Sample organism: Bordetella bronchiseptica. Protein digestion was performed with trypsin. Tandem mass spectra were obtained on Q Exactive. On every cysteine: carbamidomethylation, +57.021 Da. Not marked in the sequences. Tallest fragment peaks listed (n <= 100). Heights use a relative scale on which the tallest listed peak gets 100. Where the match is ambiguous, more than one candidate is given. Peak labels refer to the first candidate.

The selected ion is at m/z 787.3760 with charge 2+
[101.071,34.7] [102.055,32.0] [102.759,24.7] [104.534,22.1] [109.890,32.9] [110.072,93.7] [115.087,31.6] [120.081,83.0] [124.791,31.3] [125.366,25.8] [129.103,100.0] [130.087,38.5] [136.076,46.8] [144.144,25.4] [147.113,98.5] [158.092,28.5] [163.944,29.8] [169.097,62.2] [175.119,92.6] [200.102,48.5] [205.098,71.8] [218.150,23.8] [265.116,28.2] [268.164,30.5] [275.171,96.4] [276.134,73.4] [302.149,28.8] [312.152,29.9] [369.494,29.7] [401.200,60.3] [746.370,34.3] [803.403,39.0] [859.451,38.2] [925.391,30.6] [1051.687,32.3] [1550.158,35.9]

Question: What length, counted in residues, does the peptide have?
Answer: The peptide has 15 residues.

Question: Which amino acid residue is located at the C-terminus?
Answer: Lysine, i.e. K.

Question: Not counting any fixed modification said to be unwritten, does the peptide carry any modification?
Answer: The answer is no.

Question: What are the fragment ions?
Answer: 147.113 (y1+ +K); 218.150 (y2+ +A); 275.171 (y3+ +G); 746.370 (y7+); 859.451 (y8+ +I); 205.098 (b2+ +FG); 276.134 (b3+ +A); 129.103 (y1-H2O+); 130.087 (y1-NH3+); 200.102 (GAA internal); 101.071 (Q immonium); 102.055 (E immonium); 110.072 (H immonium); 120.081 (F immonium)

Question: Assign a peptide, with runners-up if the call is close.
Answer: FGAAACHIEDQVGAK
Conf.: 0.99

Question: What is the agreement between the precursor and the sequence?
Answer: Against the calculated m/z of 787.3750, the error is +1.3 ppm.